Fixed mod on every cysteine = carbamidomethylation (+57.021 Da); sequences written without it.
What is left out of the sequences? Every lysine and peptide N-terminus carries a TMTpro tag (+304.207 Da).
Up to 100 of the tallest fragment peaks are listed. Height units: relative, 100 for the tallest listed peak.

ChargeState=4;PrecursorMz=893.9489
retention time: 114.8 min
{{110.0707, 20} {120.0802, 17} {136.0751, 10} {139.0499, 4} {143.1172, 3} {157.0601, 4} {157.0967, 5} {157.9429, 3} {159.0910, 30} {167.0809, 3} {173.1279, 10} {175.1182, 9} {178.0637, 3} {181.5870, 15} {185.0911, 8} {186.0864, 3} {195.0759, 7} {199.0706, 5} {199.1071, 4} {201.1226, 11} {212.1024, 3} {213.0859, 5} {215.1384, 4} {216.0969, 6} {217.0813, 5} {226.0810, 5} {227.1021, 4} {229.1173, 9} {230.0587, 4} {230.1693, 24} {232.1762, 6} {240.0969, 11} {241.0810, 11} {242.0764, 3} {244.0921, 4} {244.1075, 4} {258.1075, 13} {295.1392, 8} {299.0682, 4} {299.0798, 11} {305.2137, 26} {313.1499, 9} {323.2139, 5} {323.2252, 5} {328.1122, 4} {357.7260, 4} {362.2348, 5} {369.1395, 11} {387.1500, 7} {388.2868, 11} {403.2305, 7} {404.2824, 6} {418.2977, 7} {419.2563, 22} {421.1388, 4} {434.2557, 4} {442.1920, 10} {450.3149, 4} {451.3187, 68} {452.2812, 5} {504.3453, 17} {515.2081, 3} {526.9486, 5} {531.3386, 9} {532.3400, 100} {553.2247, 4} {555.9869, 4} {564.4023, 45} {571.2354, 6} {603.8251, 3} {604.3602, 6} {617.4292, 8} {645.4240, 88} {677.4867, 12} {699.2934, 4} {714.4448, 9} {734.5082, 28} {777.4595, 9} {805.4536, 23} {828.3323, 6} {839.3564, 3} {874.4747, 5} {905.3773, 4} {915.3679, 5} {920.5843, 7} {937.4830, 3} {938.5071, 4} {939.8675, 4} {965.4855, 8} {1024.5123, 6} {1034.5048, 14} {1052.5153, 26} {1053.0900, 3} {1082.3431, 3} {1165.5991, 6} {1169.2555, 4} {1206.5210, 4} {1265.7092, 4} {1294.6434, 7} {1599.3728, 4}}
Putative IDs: {"GGLICCSIESPSQEEQEVETDWGLLK": 0.99}
Chemical formula: C141[13C]14H248N34[15N]4O53S2 | Error: -0.2 ppm | Cleavages seen: 15 of 25 | Protein: Calpain-6 (Capn6, O35646) | Protein's organism: Mus musculus | Residues the ladder does not order: S10-V18, E19-D21
Assigned peaks: 451.3187 -> y1; 564.4023 -> y2; 677.4867 -> y3; 734.5082 -> y4; 920.5843 -> y5; 1265.7092 -> y8; 362.2348 -> b1; 419.2563 -> b2; 532.3400 -> b3; 645.4240 -> b4; 805.4536 -> b5; 965.4855 -> b6; 1052.5153 -> b7; 1165.5991 -> b8; 1294.6434 -> b9; 452.2812 -> y5-NH3 2+; 1034.5048 -> b7-H2O; 504.3453 -> a3; 617.4292 -> a4; 777.4595 -> a5; 937.4830 -> a6; 157.0967 -> internal SP-CO; 167.0809 -> internal SP-H2O; 173.1279 -> internal SI-CO; 185.0911 -> internal SP; 199.0706 -> internal ES-H2O; 201.1226 -> internal SI; 216.0969 -> internal SQ; 217.0813 -> internal ES; 229.1173 -> internal EV; 240.0969 -> internal QE-H2O; 244.1075 -> internal WG; 258.1075 -> internal QE; 295.1392 -> internal PSQ-H2O; 313.1499 -> internal PSQ; 369.1395 -> internal QEE-H2O; 387.1500 -> internal QEE; 442.1920 -> internal PSQE; 515.2081 -> internal QEEQ; 571.2354 -> internal PSQEE; 699.2934 -> internal PSQEEQ; 159.0910 -> immonium W; 305.2137 -> cleaved tag

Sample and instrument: Material from Mus musculus was analysed. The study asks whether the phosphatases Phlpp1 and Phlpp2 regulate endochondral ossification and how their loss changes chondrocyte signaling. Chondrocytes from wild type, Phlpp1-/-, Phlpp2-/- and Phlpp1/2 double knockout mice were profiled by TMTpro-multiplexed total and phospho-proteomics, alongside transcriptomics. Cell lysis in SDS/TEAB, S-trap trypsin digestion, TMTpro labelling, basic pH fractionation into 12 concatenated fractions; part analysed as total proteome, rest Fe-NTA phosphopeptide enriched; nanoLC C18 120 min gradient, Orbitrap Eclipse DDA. Conditions of this sample: material: chondrocytes; extract: total protein (unenriched); fraction: 11. The enzyme used for digestion was trypsin.